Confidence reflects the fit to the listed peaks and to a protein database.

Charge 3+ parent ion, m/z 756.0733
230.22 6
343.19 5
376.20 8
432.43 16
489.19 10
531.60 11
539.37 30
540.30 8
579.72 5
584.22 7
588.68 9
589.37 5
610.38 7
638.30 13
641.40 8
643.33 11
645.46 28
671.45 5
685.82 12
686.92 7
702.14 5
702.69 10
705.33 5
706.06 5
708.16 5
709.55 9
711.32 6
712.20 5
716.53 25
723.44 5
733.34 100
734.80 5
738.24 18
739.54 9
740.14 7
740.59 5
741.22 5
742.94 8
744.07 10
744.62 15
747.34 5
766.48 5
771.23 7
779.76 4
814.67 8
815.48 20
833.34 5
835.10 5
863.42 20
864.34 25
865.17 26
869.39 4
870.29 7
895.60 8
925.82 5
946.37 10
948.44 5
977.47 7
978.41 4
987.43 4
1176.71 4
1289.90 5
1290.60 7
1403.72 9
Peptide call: [TMT6plex]-AADFAQDIDINPGAVYK[TMT6plex]
Est. probability: 99%
Molecular formula: C97[13C]8H162N22[15N]2O31 | Monoisotopic mass: 2265.2047 Da | Mass error: -2.9 ppm | Bond coverage: 12 of 16 | Measured neutral mass: 2265.198 Da | Order not fixed by the main ion series: A1-A5
Annotation:
mz,ion
376.20,y1
432.43,y6^2+
489.19,y7^2+
531.60,b8^2+
539.37,y2
540.30,y2 M+1
588.68,b9^2+
638.30,y3
645.46,b10^2+
702.69,b11^2+
705.33,b5
709.55,y4
766.48,y5
833.34,b6
863.42,y6
864.34,b15^2+
946.37,b16^2+
948.44,b7
977.47,y7
978.41,y7 M+1
1176.71,b9
1403.72,b11

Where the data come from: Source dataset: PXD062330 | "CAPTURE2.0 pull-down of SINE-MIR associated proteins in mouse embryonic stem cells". The biological material was derived from Mus musculus. CAPTURE2.0 biotin pull-down eluates digested on S-Trap micro columns, TMTsixplex labelled and pooled; nanoLC on ACQUITY BEH C18 column coupled to Orbitrap Eclipse Tribrid, LC-MS/MS. Conditions of this sample: strain: embryonic stem cells; material: cells; extract: CAPTURE2.0 biotin pull-down (biotinylated dCas9 with MIR-targeting sgRNAs). Cleavage enzyme: trypsin. Mass spectrometer Orbitrap Eclipse, fragmentation CID. The fragment scans are low resolution (about ±0.5 m/z).